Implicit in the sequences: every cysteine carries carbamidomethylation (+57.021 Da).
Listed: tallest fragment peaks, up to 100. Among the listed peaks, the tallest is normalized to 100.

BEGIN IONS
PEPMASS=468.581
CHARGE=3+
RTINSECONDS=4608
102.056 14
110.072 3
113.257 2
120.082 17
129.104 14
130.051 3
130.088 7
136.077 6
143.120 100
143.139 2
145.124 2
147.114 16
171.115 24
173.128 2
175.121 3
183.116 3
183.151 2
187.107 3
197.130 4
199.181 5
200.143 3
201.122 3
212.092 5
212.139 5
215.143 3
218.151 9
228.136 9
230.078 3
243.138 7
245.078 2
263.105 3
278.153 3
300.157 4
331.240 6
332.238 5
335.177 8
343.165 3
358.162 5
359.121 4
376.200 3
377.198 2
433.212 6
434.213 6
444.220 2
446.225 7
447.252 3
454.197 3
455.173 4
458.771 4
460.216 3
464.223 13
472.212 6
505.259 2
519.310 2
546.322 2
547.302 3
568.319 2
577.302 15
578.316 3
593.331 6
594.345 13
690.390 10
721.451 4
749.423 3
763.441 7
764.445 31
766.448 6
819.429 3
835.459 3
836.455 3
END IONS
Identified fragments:
147.11,y1 +K
278.15,y2 +M
335.18,y3 +G
464.22,y4 +E
577.30,y5 +I
690.39,y6 +I
819.43,y7 +E
228.14,b2 +LN
343.17,b3 +D
472.21,b4 +E
129.10,y1-H2O
130.09,y1-NH3
454.20,b4-H2O
455.17,b4-NH3
200.14,a2
300.16,IEG internal
358.16,DEL internal
359.12,NDE internal
102.06,Imm-E
Peptide: LNDELEIIEGMK
Assignment confidence: 99%
Elemental formula: C60H102N14O22S | Monoisotopic mass: 1402.7014 Da | Cleavages seen: 10 of 11 | Source protein: 60 kDa heat shock protein, mitochondrial (HSPD1, P10809) | Position in protein: 207-218 | Taxon: Homo sapiens | Observed mass: 1402.721 Da | Cleavage: one end was not made by the enzyme | Stretches of unproven order: L1-N2

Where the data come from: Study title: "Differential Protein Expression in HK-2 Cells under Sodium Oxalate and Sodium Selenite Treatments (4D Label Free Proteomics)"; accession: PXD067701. The sample originates from Homo sapiens. Conditions of this sample: strain: HK-2; material: cells. Protein cleavage by trypsin. Acquisition: HCD on Q Exactive.